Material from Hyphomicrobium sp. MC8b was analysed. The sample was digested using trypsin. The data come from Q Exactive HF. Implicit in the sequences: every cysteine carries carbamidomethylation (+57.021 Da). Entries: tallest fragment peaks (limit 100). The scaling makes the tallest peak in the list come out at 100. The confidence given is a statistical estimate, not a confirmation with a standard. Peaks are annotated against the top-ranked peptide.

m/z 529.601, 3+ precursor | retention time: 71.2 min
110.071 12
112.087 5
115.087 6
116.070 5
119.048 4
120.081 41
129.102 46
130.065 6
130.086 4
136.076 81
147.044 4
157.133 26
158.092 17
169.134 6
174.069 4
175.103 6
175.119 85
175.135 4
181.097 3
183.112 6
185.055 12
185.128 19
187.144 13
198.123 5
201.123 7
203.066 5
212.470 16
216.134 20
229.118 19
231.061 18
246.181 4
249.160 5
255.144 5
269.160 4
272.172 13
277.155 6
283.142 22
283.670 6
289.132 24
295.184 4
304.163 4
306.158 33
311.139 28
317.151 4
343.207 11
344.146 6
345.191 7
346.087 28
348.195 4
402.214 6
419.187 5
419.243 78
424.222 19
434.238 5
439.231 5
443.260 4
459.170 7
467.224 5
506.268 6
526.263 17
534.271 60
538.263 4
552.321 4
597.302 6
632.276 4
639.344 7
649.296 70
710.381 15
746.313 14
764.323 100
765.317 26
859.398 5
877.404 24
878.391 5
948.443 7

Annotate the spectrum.
764.323 [y6], 175.119 [y1], 136.076 [immonium Y], 419.243 [y3], 649.296 [y5], 534.271 [y4], 120.081 [immonium F], 306.158 [y2], 346.087 [internal DDD], 311.139 [internal FY], 157.133 [internal LA-CO], 289.132 [y2-NH3], 877.404 [y7], 283.142 [internal FY-CO], 216.134 [b2], 424.222 [internal FYL], 185.128 [internal LA], 229.118 [internal LD], 231.061 [internal DD], 526.263 [b4], 158.092 [y1-NH3], 710.381 [b6], 746.313 [y6-H2O], 948.443 [y8], 639.344 [b5], 201.123 [internal LD-CO], 459.170 [internal LDDD], 345.191 [b3-H2O], 402.214 [y3-NH3], 344.146 [internal LDD], 277.155 [internal YL], 249.160 [internal YL-CO], 203.066 [internal DD-CO], 439.231 [internal KFY], 112.087 [immonium R-NH3], 859.398 [y7-H2O], 198.123 [b2-H2O], 632.276 [y5-NH3]

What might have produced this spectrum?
{"SKFYLALDDDLMR": "98%"}

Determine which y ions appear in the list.
y1, y2, y3, y4, y5, y6, y7 and y8.

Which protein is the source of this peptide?
Protein translocase subunit SecA (secA, A0A1I7NS47, Hyphomicrobium facile), residues 632 to 644 (other genes whose proteins hold it: 1).